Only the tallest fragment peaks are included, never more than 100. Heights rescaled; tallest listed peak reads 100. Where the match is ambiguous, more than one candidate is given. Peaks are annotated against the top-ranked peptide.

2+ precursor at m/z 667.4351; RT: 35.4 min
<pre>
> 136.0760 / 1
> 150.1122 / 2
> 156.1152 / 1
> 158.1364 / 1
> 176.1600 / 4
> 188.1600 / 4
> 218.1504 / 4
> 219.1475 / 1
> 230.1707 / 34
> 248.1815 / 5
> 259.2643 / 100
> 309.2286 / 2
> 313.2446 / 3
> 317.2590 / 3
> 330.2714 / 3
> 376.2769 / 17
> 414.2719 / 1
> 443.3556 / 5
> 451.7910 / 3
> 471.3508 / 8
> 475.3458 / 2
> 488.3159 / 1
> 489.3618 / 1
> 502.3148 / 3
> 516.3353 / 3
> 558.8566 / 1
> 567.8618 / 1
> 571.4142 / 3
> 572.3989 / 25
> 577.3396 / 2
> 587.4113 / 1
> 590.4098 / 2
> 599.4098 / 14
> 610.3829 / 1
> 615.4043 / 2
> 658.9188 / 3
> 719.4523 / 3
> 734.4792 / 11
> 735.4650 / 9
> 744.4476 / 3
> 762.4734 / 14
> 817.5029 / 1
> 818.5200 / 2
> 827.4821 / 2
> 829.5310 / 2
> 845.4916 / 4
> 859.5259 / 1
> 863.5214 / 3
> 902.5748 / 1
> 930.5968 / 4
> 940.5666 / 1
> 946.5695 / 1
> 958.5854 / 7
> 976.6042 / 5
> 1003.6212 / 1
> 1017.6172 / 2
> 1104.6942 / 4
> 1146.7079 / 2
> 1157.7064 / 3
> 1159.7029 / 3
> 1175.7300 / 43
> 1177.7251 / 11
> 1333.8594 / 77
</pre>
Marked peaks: 376.2769: y(1); 475.3458: y(2); 572.3989: y(3); 735.4650: y(4); 863.5214: y(5); 976.6042: y(6); 471.3508: b(2); 599.4098: b(3); 762.4734: b(4); 859.5259: b(5); 330.2714: a(1); 443.3556: a(2); 571.4142: a(3); 734.4792: a(4); 658.9188: p-NH3^2; 1333.8594: p; 136.0760: Imm-Y; 230.1707: cleaved tag
Assignment: K[+229.1629]LQYPVK[+229.1629] (confidence 90%)
Mods: a TMT 6/10/11-plex tag on K1 and a TMT 6/10/11-plex tag on K7
Elemental formula: C58[13C]8H110N12[15N]2O14
Calculated mass: 1332.8535 Da
Intensity explained: 48%
Organism: Bacillus subtilis
Neutral mass: 1332.856 Da

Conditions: Organism: Bacillus subtilis PY79. Conditions of this sample: strain: PY79; material: mature spores; extract: high pH reversed-phase peptide fraction; fraction: 6. For digestion, trypsin was used. MS instrument: Orbitrap Fusion.